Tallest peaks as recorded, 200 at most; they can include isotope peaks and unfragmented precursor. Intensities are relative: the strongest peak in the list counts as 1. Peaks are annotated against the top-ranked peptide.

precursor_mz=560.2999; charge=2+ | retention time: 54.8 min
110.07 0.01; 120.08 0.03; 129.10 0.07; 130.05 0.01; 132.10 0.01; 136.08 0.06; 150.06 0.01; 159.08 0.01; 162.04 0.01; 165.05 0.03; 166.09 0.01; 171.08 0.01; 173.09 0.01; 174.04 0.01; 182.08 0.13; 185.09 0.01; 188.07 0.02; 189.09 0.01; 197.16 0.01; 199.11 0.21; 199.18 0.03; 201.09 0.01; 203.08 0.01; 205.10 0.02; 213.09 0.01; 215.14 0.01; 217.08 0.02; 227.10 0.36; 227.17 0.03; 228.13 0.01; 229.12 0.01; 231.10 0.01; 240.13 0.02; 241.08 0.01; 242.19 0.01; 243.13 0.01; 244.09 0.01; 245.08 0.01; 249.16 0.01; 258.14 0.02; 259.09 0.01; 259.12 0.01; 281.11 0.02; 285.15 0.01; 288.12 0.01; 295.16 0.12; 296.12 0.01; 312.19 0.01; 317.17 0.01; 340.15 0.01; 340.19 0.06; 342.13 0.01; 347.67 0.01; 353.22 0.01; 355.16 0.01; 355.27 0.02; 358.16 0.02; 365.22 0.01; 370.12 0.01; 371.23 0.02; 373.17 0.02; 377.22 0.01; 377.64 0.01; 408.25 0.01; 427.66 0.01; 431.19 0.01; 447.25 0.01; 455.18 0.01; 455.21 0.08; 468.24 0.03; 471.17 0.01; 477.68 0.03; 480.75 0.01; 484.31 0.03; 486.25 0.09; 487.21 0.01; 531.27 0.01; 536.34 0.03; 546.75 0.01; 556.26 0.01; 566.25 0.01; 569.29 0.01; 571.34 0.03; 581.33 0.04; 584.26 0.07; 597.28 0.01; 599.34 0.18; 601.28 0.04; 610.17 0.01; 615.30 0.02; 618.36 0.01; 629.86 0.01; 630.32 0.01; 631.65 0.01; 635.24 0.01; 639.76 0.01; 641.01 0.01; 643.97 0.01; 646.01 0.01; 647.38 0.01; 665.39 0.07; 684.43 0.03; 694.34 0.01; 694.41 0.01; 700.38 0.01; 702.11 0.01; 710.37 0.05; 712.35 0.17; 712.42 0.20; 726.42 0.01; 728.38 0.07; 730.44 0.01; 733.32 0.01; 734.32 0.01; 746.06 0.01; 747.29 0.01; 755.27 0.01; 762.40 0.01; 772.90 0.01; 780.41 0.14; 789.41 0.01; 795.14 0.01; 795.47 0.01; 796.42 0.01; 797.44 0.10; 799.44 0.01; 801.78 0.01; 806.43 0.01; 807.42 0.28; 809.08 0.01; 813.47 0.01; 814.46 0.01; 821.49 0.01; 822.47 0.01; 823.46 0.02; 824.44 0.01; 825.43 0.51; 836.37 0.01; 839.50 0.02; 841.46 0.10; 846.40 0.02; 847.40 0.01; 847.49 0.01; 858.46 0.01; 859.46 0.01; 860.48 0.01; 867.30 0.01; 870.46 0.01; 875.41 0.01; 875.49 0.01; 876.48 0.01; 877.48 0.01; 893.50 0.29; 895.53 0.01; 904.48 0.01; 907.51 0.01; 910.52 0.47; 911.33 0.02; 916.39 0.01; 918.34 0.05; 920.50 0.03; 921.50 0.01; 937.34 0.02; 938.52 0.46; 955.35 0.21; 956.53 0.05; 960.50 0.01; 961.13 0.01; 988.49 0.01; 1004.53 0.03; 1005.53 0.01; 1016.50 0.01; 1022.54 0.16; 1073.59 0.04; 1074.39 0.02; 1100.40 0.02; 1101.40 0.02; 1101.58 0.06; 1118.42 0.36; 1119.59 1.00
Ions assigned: y1 +Y (182.08) | y2 +L (295.16) | y3 +L (408.25) | y4 +K (536.34) | y5 +E (665.39) | y6 +D (780.41) | y7 +I (893.50) | y7^2 (447.25) | y8 +E (1022.54) | b2 +PE (227.10) | b3 +I (340.19) | b4 +D (455.21) | b5 +E (584.26) | b6 +K (712.35) | b7 +L (825.43) | b8 +L (938.52) | y5-H2O (647.38) | y6-H2O (762.40) | y7-H2O (875.49) | y7-NH3 (876.48) | y8-H2O (1004.53) | b5-H2O (566.25) | b6-H2O (694.34) | b6-H2O^2 (347.67) | b7-H2O (807.42) | b8-H2O (920.50) | a2 (199.11) | a3 (312.19) | a5 (556.26) | a7 (797.44) | a8 (910.52) | p (1119.59) | internal LL-CO (199.18) | internal EI-CO (215.14) | internal DE-CO (217.08) | internal LL (227.17) | internal ID (229.12) | internal EK-H2O (240.13) | internal KL (242.19) | internal EI (243.13) | internal DE (245.08) | internal EK (258.14) | internal EID-H2O (340.15) | internal EKL-H2O (353.22) | internal DEK-H2O (355.16) | internal KLL (355.27) | internal EID (358.16) | internal EKL (371.23) | internal DEK (373.17) | internal EKLL (484.31) | internal IDEK (486.25) | internal EIDE (487.21) | Y immonium (136.08) | y7-NH3 isotope (877.48) | b8-H2O isotope (921.50) | y8-H2O isotope (1005.53)
Hits: {"PEIDEKLLY": "very high, 99%"}
Modified residues: none
Chemical formula: C52H82N10O17
Calculated mass: 1118.5859 Da
Intensity explained: 69%
Order taken from the database: none

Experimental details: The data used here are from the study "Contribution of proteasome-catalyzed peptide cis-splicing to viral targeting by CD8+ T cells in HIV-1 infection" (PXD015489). The sample analysed here came from Homo sapiens. Experimental condition: strain: C8166; material: T cell line cells; treatment: uninfected; extract: HLA class I-bound peptides (W6/32 immunoprecipitation). Peptides analyzed as is, no protease digest. Data acquired on Orbitrap Fusion Lumos.